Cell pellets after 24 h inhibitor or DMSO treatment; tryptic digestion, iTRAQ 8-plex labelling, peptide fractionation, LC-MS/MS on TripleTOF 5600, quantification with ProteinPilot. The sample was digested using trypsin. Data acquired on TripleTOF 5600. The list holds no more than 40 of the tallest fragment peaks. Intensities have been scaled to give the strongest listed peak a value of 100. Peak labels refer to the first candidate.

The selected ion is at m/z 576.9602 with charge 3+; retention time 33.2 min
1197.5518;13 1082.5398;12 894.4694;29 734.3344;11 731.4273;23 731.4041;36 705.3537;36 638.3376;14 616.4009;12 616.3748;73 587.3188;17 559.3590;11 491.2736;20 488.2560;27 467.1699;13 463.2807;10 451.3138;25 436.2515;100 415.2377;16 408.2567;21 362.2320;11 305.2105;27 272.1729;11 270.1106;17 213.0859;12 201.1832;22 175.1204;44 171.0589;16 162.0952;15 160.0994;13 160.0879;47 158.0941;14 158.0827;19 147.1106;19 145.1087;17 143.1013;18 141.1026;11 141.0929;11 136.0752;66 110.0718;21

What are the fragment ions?
175.1204 -> y1 +R, 559.3590 -> y5, 616.3748 -> y6 +G, 731.4041 -> y7 +D, 894.4694 -> y8 +Y, 1082.5398 -> y10 +GM, 436.2515 -> b1 +[iTRAQ8plex]-M, 158.0941 -> y1-NH3, 408.2567 -> a1, 136.0752 -> immonium Y, 305.2105 -> intact tag

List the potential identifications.
#1 [iTRAQ8plex]-MPNGMYDGSALIR: 99%

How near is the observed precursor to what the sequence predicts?
That is an error of -3.1 ppm, since the calculated m/z is 576.9620.

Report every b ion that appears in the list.
b1.